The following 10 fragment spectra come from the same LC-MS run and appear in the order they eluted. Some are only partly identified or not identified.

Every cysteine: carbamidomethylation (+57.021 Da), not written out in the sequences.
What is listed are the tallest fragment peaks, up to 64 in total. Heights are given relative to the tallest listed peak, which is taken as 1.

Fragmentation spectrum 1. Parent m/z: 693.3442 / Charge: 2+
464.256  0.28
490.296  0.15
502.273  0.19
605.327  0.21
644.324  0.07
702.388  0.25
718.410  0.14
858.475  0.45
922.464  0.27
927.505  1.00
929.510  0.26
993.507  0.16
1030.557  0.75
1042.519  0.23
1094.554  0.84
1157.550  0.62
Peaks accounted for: y4 = 490.296, y5 = 605.327, y6 = 718.410, y8 = 922.464, y9 = 993.507, y10 = 1094.554, y8-CH4SO = 858.475, y9-CH4SO = 929.510, y10-CH4SO = 1030.557
Candidates, best first:
1. YQTAGM[+15.9949]LDTTLR	99%
Probable co-eluting peptide: LIDDPQTVVNNR (2+), giving y4 = 502.273, y6 = 702.388, y8 = 927.505, y10 = 1157.550

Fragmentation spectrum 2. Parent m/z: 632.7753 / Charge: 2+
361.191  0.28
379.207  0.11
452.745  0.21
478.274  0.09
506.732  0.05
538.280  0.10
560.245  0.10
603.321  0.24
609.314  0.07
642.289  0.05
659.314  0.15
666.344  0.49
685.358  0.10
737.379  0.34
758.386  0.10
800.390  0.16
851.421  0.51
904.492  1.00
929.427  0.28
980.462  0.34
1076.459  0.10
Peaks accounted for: y4 = 538.280, y5 = 685.358, y6 = 800.390, y7 = 929.427, y8 = 1076.459
Candidates, best first:
1. STM[+15.9949]EDFYDIK	99%

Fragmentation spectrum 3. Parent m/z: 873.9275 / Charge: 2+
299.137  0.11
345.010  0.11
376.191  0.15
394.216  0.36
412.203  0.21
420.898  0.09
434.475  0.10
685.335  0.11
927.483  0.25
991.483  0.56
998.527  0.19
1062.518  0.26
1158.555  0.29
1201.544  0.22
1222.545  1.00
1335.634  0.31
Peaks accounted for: y9 = 991.483, y10 = 1062.518, y11 = 1222.545, y12 = 1335.634, b3 = 299.137, b6 = 685.335, y9-CH4SO = 927.483, y11-CH4SO = 1158.555
Candidates, best first:
1. NPSLICAPVM[+15.9949]ADSIDK	90%

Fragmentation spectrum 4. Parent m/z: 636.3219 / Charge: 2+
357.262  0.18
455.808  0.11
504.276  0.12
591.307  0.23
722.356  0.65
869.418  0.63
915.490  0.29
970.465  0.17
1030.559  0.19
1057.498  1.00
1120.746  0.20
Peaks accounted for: y4 = 504.276, y5 = 591.307, y6 = 722.356, y7 = 869.418, y8 = 970.465, y9 = 1057.498
Candidates, best first:
1. LTSTFMSLSER	99%

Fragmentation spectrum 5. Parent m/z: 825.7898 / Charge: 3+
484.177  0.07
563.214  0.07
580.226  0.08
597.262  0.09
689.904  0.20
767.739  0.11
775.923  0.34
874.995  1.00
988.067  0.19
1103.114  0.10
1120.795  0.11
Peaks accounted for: y12^2 = 689.904, y14^2 = 775.923, y16^2 = 874.995, y18^2 = 988.067, b5-NH3 = 484.177, b6-NH3 = 597.262
Candidates, best first:
1. GNTNNIIVVGDVANVRPTIQQPR	60%
2. something unlisted	40%

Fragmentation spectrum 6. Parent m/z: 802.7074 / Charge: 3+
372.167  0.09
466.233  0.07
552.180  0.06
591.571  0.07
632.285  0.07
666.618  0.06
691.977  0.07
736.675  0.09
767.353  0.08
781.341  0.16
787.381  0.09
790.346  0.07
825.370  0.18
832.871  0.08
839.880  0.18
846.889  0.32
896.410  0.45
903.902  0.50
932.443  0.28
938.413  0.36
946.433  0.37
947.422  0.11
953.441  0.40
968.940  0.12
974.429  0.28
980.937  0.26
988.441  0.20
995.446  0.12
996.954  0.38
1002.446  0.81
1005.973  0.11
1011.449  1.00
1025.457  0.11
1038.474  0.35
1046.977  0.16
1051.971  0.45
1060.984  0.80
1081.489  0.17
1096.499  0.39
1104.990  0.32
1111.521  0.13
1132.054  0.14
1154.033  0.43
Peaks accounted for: -
Candidates, best first: not identified

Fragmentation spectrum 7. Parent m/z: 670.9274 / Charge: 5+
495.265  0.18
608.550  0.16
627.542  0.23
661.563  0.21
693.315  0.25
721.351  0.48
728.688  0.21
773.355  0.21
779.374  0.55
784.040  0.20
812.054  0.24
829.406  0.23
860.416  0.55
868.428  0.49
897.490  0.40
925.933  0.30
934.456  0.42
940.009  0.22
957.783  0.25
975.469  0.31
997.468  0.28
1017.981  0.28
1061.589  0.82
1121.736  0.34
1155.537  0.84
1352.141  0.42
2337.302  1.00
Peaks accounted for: -
Candidates, best first: unknown

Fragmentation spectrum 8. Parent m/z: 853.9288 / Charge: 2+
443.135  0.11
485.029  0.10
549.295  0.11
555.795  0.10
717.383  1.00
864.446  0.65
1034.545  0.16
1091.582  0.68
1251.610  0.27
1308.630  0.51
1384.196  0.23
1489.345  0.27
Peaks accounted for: y5 = 549.295, y7 = 717.383, y8 = 864.446, y10 = 1034.545, y11 = 1091.582, y12 = 1251.610, y13 = 1308.630
Candidates, best first:
1. AVVEGCGGIFPASIDSK	90%

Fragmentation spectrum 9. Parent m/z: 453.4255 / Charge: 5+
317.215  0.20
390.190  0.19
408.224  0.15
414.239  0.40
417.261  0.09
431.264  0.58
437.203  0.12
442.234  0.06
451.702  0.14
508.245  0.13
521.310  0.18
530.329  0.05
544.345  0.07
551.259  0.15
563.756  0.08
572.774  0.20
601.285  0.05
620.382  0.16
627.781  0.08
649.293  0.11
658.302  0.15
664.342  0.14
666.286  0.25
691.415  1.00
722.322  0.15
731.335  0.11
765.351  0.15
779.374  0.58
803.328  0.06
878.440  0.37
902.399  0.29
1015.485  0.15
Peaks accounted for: -
Candidates, best first: none found

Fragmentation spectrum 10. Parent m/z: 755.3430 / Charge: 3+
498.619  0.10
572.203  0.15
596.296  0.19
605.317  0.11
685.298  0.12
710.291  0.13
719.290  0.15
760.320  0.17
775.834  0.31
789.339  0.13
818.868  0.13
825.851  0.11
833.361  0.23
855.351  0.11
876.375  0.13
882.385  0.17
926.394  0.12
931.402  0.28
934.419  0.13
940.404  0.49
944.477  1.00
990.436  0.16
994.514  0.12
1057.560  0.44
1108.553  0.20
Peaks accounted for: -
Candidates, best first: no peptide assigned

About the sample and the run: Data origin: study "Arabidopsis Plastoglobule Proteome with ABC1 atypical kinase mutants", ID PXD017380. Source organism: Arabidopsis thaliana. Sample conditions: strain: Col-0; time: 2.5 weeks growth; medium: soil, 16 hour photoperiod. The protease here was trypsin. The spectra were recorded on Q Exactive.